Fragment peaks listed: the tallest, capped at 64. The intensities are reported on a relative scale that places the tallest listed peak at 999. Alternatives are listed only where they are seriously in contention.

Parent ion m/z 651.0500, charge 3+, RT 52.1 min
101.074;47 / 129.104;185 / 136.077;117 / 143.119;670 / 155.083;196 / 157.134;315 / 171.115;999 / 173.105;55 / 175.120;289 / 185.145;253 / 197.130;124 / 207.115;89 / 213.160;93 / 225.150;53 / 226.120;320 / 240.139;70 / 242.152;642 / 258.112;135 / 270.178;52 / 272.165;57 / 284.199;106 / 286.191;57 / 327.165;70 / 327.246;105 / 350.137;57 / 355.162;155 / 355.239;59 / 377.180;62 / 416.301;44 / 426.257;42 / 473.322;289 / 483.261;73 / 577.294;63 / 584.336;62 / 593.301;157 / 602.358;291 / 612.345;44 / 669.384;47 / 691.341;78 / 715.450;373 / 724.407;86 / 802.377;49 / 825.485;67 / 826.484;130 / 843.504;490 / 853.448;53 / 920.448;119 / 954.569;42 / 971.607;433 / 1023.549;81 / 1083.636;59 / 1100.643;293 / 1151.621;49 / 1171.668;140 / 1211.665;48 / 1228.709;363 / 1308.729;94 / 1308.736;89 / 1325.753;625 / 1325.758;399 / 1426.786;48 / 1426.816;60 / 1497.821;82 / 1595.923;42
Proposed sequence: GLAIVATPGAEKQIEGIKR
Confidence: high
Runners-up: none found
Modifications: none
Chemical formula: C86H151N25O26
Monoisotopic mass: 1950.1262 Da
Precursor error: +1.0 ppm
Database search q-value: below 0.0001
Organism: Corynebacterium glutamicum
Precursor neutral mass: 1950.128 Da
Ion assignments: a(2) (143.12); internal-PG (155.08); b(2) (171.12); y(1) (175.12); internal-IV (213.16); internal-PGA (226.12); b(3) (242.15); internal-GAE (258.11); internal-VAT (272.17); internal-AIV (284.20); y(2)-NH3 (286.19); internal-PGAE (355.16); b(4) (355.24); y(3) (416.30); y(4) (473.32); internal-PGAEK (483.26); y(5) (602.36); y(6) (715.45); y(7)-H2O (825.49); y(7)-NH3 (826.48); y(7) (843.50); y(8)-NH3 (954.57); y(8) (971.61); y(9)-NH3 (1083.64); y(9) (1100.64); y(10) (1171.67); y(11)-NH3 (1211.67); y(11) (1228.71); y(12)-NH3 (1308.73); y(12) (1325.75); y(13) (1426.82); y(14) (1497.82)
Probable second peptide in the scan: YADALGAQELTQNTVSDR, 3+, precursor 651.32. Ions: b(3) (350.14); y(3) (377.18); y(5) (577.29); y(6) (691.34); y(8) (920.45)

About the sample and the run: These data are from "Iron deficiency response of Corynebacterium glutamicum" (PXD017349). Organism(s): Corynebacterium glutamicum ATCC 13032. Experimental condition: strain: ATCC 13032; genotype: wild type; material: cells; medium: glucose minimal medium; time: late exponential phase; treatment: regular iron; dose: 36 µM iron. The protein sample was treated with trypsin for digestion. The spectra were recorded on TripleTOF 6600.